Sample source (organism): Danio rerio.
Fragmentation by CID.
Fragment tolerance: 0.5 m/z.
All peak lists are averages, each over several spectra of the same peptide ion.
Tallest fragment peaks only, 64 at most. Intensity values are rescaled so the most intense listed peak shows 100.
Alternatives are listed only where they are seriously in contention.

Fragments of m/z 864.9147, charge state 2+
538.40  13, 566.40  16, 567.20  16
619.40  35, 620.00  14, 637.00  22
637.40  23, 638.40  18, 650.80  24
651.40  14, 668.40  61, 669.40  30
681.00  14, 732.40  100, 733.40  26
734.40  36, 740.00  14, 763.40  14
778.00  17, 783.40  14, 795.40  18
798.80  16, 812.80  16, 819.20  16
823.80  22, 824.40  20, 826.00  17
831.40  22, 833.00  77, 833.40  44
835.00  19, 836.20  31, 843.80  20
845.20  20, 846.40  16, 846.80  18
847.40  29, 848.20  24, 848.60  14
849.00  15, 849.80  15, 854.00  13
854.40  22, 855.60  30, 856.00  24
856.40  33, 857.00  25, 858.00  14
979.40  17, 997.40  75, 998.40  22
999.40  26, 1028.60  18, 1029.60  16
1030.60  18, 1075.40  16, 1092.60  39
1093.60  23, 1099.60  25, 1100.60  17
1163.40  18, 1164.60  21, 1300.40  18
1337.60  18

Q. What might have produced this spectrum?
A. SVLEHAGTSDPIEAM[Oxidation]R - firm, 99%

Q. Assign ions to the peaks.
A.
- b5, 566.40
- b6-H2O, 619.40
- b6, 637.40
- y12 2+, 650.80
- y6, 732.40
- y6 iso1, 733.40
- b8, 795.40
- y7, 847.40
- parent-H2O 2+, 856.40
- b10-H2O, 979.40
- b10, 997.40
- b10 iso1, 998.40
- y10, 1092.60
- y10 iso1, 1093.60
- y11, 1163.40

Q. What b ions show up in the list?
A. b5, b6, b8 and b10.

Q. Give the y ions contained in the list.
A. y6, y7, y10, y11 and y12.

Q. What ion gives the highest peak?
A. Ion: y6. m/z: 732.40. Corresponds to the last 6 residues (PIEAMR), charge 1+.

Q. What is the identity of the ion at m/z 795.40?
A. Ion b8 is the peak at m/z 795.40: the first 8 residues (SVLEHAGT), charge 1+.